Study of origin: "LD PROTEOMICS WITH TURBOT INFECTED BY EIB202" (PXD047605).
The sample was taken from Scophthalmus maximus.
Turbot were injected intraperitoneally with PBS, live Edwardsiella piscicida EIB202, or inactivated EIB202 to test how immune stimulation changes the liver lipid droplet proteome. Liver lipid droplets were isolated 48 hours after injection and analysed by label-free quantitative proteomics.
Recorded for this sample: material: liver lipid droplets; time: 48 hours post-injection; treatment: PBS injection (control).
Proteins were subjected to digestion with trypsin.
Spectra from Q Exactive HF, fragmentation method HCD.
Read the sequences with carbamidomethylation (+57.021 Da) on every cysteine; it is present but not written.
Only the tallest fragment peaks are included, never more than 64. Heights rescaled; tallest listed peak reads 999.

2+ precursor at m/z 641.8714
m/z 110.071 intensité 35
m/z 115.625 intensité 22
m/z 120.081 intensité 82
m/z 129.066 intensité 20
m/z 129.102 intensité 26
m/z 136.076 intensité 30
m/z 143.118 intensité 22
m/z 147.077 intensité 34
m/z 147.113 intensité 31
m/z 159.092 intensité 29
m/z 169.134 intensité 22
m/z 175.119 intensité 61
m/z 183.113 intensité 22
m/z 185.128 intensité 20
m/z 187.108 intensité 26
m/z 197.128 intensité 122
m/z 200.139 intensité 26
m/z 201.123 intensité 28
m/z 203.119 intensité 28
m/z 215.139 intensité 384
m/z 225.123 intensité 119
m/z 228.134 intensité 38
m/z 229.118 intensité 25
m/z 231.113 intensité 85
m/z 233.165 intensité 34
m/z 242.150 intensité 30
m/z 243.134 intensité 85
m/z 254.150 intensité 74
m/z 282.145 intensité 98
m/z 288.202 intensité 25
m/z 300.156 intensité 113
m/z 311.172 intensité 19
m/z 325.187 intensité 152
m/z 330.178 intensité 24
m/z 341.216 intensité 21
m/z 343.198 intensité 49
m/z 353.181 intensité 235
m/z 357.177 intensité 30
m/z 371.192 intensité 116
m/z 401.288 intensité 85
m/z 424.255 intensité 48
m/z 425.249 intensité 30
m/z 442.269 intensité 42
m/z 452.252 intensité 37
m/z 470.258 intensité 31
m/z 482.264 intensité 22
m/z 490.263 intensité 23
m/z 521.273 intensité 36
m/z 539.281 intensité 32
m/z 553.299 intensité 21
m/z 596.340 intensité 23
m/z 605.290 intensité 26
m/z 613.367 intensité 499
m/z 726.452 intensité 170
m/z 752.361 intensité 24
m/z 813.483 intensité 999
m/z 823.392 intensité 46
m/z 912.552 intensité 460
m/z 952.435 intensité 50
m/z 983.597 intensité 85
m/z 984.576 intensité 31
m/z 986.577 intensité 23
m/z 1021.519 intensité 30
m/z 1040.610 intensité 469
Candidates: {"ELGAVSLPDIIR": "99%"}
Modifications: none; Elemental formula: C57H99N15O18; Theoretical neutral mass: 1281.7293 Da; Precursor error: -0.8 ppm; Bond coverage: 9 of 11; Measured neutral mass: 1281.728 Da
Interpreted peaks:
m/z 110.071 intensité 35 (?)
m/z 115.625 intensité 22 (?)
m/z 120.081 intensité 82 (?)
m/z 129.066 intensité 20 (int GA)
m/z 129.102 intensité 26 (?)
m/z 136.076 intensité 30 (?)
m/z 143.118 intensité 22 (?)
m/z 147.077 intensité 34 (?)
m/z 147.113 intensité 31 (?)
m/z 159.092 intensité 29 (?)
m/z 169.134 intensité 22 (?)
m/z 175.119 intensité 61 (y1)
m/z 183.113 intensité 22 (int SL-H2O)
m/z 185.128 intensité 20 (?)
m/z 187.108 intensité 26 (int VS)
m/z 197.128 intensité 122 (?)
m/z 200.139 intensité 26 (?)
m/z 201.123 intensité 28 (int SL)
m/z 203.119 intensité 28 (?)
m/z 215.139 intensité 384 (a2)
m/z 225.123 intensité 119 (b2-H2O)
m/z 228.134 intensité 38 (int GAV)
m/z 229.118 intensité 25 (int DI)
m/z 231.113 intensité 85 (?)
m/z 233.165 intensité 34 (?)
m/z 242.150 intensité 30 (int LGA)
m/z 243.134 intensité 85 (b2)
m/z 254.150 intensité 74 (?)
m/z 282.145 intensité 98 (b3-H2O)
m/z 288.202 intensité 25 (y2)
m/z 300.156 intensité 113 (b3)
m/z 311.172 intensité 19 (?)
m/z 325.187 intensité 152 (?)
m/z 330.178 intensité 24 (?)
m/z 341.216 intensité 21 (int LGAV)
m/z 343.198 intensité 49 (a4)
m/z 353.181 intensité 235 (b4-H2O)
m/z 357.177 intensité 30 (?)
m/z 371.192 intensité 116 (b4)
m/z 401.288 intensité 85 (y3)
m/z 424.255 intensité 48 (?)
m/z 425.249 intensité 30 (?)
m/z 442.269 intensité 42 (a5)
m/z 452.252 intensité 37 (b5-H2O)
m/z 470.258 intensité 31 (b5)
m/z 482.264 intensité 22 (?)
m/z 490.263 intensité 23 (?)
m/z 521.273 intensité 36 (?)
m/z 539.281 intensité 32 (b6-H2O)
m/z 553.299 intensité 21 (?)
m/z 596.340 intensité 23 (y5-NH3)
m/z 605.290 intensité 26 (?)
m/z 613.367 intensité 499 (y5)
m/z 726.452 intensité 170 (y6)
m/z 752.361 intensité 24 (?)
m/z 813.483 intensité 999 (y7)
m/z 823.392 intensité 46 (?)
m/z 912.552 intensité 460 (y8)
m/z 952.435 intensité 50 (?)
m/z 983.597 intensité 85 (y9)
m/z 984.576 intensité 31 (?)
m/z 986.577 intensité 23 (?)
m/z 1021.519 intensité 30 (?)
m/z 1040.610 intensité 469 (y10)